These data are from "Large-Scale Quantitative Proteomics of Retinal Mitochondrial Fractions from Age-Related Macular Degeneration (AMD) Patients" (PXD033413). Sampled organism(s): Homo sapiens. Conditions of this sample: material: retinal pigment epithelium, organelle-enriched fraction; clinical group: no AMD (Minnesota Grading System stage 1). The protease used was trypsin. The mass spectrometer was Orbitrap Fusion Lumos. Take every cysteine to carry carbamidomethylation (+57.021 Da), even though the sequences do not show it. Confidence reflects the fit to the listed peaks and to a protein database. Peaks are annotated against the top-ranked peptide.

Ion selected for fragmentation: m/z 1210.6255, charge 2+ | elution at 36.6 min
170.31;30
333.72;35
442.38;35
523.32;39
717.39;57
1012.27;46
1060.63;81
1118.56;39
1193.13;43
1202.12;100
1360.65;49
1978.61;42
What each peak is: y6 (717.39), y9 (1060.63), p-NH3++ (1202.12), b13 (1360.65)
Peptide call: KGPSGYGFNLHSDKSKPGQFIR
Match probability: 60%
Neutral mass: 2419.236 Da